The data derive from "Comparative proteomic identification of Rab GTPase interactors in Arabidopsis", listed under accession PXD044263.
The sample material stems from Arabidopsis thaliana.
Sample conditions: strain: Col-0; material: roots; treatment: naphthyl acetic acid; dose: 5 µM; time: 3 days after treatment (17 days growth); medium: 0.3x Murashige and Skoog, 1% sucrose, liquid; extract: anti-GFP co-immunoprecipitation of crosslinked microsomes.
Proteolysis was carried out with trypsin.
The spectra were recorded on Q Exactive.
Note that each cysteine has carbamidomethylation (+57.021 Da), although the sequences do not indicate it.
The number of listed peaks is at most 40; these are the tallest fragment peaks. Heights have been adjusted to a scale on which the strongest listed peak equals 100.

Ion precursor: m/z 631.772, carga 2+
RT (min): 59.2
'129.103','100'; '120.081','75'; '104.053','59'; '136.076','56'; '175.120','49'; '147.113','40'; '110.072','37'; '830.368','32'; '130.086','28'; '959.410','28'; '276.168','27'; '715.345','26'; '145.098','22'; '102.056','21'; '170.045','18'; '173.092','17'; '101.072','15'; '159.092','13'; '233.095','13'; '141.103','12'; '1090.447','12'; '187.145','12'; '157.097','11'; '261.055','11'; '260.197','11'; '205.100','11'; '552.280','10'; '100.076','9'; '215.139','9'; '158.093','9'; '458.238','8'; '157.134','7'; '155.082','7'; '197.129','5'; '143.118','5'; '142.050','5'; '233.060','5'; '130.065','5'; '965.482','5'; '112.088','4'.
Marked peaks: 175.120 is y1+ +R | 276.168 is y2+ +T | 552.280 is y4+ +FE | 715.345 is y5+ +Y | 830.368 is y6+ +D | 959.410 is y7+ +E | 1090.447 is y8+ +M | 173.092 is b2+ +AT | 158.093 is y1-NH3+ | 155.082 is b2-H2O+ | 145.098 is a2+ | 205.100 is int(TM-CO) | 233.095 is int(TM) | 102.056 is immonium E | 104.053 is immonium M | 112.088 is immonium R-NH3 | 120.081 is immonium F | 136.076 is immonium Y
Ranked matches:
- ATMEDYFETR, 0.99
PTMs: none
Formula: C54H79N13O20S
Calculated mass: 1261.5285 Da
Backbone bonds with an ion: 7 of 9
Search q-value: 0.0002
Measured neutral mass: 1261.529 Da